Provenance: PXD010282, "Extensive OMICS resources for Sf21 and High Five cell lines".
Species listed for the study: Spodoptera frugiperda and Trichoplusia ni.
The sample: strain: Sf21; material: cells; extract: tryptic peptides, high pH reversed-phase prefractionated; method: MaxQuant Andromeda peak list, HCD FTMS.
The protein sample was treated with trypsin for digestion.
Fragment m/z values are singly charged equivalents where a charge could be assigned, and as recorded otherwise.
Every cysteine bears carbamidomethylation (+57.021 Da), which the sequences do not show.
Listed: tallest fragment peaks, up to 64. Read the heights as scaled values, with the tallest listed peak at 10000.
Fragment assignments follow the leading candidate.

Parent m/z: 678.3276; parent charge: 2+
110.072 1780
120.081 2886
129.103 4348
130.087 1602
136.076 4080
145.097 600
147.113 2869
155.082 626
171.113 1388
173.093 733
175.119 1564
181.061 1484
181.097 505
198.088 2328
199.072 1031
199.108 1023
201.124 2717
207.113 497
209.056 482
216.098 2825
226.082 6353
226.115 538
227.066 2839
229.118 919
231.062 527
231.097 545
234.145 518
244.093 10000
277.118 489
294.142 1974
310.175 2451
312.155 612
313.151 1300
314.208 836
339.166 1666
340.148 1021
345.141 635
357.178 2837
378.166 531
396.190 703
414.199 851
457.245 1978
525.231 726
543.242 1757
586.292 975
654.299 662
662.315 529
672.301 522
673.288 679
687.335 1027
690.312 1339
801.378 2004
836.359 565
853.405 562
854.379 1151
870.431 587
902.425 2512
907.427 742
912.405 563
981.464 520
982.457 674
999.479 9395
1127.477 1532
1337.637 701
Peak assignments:
147.113  y1
310.175  y2
457.245  y3
586.292  y4
687.335  y5
801.378  y6
902.425  y7
999.479  y8
244.093  b2
357.178  b3
129.103  y1-H2O
130.087  y1-NH3
981.464  y8-H2O
982.457  y8-NH3
226.082  b2-H2O
227.066  b2-NH3
339.166  b3-H2O
340.148  b3-NH3
216.098  a2
171.113  internal PT-CO
181.097  internal PT-H2O
199.108  internal PT
201.124  internal DI-CO
229.118  internal DI
231.097  internal TE
277.118  internal EF
313.151  internal PTN
345.141  internal NTE
378.166  internal TEF
414.199  internal PTNT
543.242  internal PTNTE
690.312  internal PTNTEF
120.081  imm(F)
136.076  imm(Y)
Top hit: QDIPTNTEFYK
Confidence: almost certain, 99%
PTMs: none; Calculated mass: 1354.6405 Da; Precursor mass error: +0.1 ppm; Intensity explained: 75%; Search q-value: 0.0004; Order not shown by the fragments: Q1-D2